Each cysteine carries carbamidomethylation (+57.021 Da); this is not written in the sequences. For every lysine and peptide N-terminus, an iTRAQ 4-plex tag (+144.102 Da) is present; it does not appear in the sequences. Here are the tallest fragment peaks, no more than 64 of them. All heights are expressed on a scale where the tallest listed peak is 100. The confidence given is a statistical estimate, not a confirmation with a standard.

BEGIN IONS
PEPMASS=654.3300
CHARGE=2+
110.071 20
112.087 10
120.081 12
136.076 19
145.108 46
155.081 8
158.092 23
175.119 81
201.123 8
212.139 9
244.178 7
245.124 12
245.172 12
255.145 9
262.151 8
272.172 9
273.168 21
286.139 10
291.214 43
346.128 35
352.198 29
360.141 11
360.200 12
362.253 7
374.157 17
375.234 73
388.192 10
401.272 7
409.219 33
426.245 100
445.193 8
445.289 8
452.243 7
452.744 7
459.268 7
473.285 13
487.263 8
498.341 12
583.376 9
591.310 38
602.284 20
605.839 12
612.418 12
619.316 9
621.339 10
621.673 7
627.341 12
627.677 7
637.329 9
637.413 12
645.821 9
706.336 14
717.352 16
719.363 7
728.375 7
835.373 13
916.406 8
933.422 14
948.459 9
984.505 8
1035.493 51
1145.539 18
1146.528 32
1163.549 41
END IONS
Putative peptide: QSLEDTDLSR [0.99]
Modified residues: only the fixed ones; Chemical formula: C50[13C]3H90N15[15N]O22; Calculated monoisotopic mass: 1306.6487 Da; Matched intensity: 43%; Bond coverage: 8 of 9; Source protein: Monoacylglycerol lipase ABHD2 (Abhd2, Q9QXM0); Taxon: Mus musculus; Cleavage: one end was not made by the enzyme; Order not shown by the fragments: T6-D7
Assigned peaks: 175.119 [y1] | 375.234 [y3] | 1035.493 [y9] | 145.108 [tag ion] | 591.310 [y5] | 158.092 [y1-17] | 273.168 [b1] | 717.352 [b5] | 933.422 [b7] | 706.336 [y6] | 473.285 [b3] | 835.373 [y7] | 245.172 [a1] | 245.124 [y2-17] | 360.200 [b2] | 112.087 [imm R-17] | 645.821 [p-17^2] | 948.459 [y8] | 445.289 [a3] | 445.193 [internal SLED] | 262.151 [y2] | 916.406 [b7-17]

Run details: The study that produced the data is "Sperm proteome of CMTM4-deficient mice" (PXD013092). Sample species: Mus musculus. Recorded for this sample: material: sperm; itraq mix: Cmtm4 knockout and wild type. The protein sample was treated with trypsin for digestion. MS/MS acquired on Q Exactive.